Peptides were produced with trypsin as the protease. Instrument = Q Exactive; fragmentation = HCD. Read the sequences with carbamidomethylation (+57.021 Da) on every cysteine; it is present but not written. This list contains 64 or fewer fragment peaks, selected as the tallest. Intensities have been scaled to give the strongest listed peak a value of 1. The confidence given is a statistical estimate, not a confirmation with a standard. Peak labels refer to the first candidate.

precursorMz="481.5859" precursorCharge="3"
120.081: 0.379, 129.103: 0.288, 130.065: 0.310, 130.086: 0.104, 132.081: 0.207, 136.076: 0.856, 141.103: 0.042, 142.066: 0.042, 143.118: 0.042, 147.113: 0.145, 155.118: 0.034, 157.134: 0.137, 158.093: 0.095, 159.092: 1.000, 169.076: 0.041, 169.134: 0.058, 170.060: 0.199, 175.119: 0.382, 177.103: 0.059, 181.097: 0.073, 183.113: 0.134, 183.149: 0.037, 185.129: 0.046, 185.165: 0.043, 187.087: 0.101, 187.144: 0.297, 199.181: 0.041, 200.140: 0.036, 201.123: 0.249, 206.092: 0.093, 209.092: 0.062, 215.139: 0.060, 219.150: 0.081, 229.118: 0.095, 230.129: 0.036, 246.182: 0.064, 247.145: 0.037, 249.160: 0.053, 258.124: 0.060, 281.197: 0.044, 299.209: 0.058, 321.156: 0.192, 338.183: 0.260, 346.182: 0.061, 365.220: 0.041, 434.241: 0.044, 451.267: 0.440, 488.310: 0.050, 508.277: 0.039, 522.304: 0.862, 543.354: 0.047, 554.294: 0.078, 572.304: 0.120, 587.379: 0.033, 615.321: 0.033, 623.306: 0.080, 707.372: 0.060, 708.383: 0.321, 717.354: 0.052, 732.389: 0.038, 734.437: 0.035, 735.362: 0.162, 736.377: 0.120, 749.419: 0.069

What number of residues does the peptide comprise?
It contains 12 residues.

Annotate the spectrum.
175.119 is y(1), 338.183 is y(2), 451.267 is y(3), 522.304 is y(4), 708.383 is y(5), 200.140 is b(2), 299.209 is b(3), 572.304 is b(6), 735.362 is b(7), 158.093 is y(1)-NH3, 321.156 is y(2)-NH3, 434.241 is y(3)-NH3, 346.182 is y(5)-NH3 2+, 183.113 is b(2)-NH3, 281.197 is b(3)-H2O, 141.103 is b(3)-H2O 2+, 554.294 is b(6)-H2O, 717.354 is b(7)-H2O, 707.372 is a(7), 157.134 is AL-CO internal, 185.129 is AL internal, 201.123 is VE-CO internal, 229.118 is VE internal, 230.129 is WA-CO internal, 258.124 is WA internal, 136.076 is imm(Y), 159.092 is imm(W)

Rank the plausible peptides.
#1 KAVESGYWALYR (99%)

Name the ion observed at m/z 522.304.
The annotation at m/z 522.304 is y(4), which stands for the last 4 residues (ALYR), charge 1+.

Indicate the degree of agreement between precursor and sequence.
Theory gives m/z 481.5857; the error is then +0.3 ppm.

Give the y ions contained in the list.
y1, y2, y3, y4 and y5.